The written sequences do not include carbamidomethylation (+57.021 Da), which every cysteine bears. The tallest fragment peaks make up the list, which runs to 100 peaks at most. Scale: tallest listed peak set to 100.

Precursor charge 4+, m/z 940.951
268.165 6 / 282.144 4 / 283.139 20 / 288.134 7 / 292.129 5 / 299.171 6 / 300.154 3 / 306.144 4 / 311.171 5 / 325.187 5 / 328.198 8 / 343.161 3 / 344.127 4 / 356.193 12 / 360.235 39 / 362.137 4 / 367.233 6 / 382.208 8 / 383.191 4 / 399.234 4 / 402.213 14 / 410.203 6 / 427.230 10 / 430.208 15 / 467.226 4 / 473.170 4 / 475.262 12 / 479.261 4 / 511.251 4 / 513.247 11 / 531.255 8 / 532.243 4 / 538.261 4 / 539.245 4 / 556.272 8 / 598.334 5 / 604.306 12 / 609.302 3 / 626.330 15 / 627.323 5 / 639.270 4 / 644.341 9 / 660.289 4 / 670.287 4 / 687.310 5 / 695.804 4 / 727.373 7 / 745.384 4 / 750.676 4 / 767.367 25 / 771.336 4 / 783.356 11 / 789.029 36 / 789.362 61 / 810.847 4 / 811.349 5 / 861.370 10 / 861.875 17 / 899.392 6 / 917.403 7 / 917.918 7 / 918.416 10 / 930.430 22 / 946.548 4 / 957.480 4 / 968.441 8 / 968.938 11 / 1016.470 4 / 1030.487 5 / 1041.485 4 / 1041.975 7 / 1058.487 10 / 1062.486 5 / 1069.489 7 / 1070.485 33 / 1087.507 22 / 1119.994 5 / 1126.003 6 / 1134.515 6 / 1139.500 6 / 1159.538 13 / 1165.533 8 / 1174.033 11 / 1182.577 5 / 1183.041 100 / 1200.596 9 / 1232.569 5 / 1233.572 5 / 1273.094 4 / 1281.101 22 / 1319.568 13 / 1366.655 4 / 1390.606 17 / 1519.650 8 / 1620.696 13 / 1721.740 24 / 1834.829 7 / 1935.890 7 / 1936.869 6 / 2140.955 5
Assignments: int GLP = 268.17 | int EIG-H2O = 282.14 | int PQG = 283.14 | int GFT-H2O = 288.13 | int QY = 292.13 | int ANL = 299.17 | int EIG = 300.15 | int GFT = 306.14 | int VPQ = 325.19 | a4 = 328.20 | int EMT-H2O = 344.13 | b4 = 356.19 | y3 = 360.24 | int EMT = 362.14 | int GLPV = 367.23 | int VPQG = 382.21 | a5 = 399.23 | b5-NH3 = 410.20 | b5 = 427.23 | int PQGF = 430.21 | y4 = 475.26 | int PVPQG = 479.26 | int PQGFT = 531.26 | b6-H2O = 538.26 | b6-NH3 = 539.25 | b6 = 556.27 | y5 = 604.31 | int PVPQGF = 626.33 | int PQGFTI = 644.34 | y10++ = 660.29 | b7-NH3 = 670.29 | b7 = 687.31 | y11++ = 695.80 | y6 = 767.37 | b8-NH3 = 771.34 | y20+++ = 789.03 | y20+++ 13C = 789.36 | y13++ = 810.85 | y13++ 13C = 811.35 | y14++ = 861.37 | y14++ 13C = 861.88 | b9-H2O = 899.39 | b9 = 917.40 | y15++ = 917.92 | y15++ 13C = 918.42 | y7 = 930.43 | y16++ = 968.44 | y16++ 13C = 968.94 | b10 = 1030.49 | y17++ = 1041.98 | y8 = 1058.49 | b11-H2O = 1069.49 | y18++ = 1070.49 | b11 = 1087.51 | y19-NH3++ = 1126.00 | y19++ = 1134.52 | y9 = 1159.54 | y20-H2O++ = 1174.03 | b12-H2O = 1182.58 | y20++ = 1183.04 | b12 = 1200.60 | y21++ = 1232.57 | y22++ = 1281.10 | y10 = 1319.57 | y11 = 1390.61 | y12 = 1519.65 | y13 = 1620.70 | y14 = 1721.74 | y15 = 1834.83 | y16 = 1935.89
Likeliest peptide: GANLAEMTEIGLPVPQGFTITTEACTQYYEDGRK
How sure: 99%
Calculated mass: 3759.7760 Da
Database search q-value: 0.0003
Residues whose order the peaks leave open: G1-L4, T8-E9, G32-K34

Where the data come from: Peptides were produced with trypsin as the protease. Instrument: Q Exactive (fragmentation by HCD).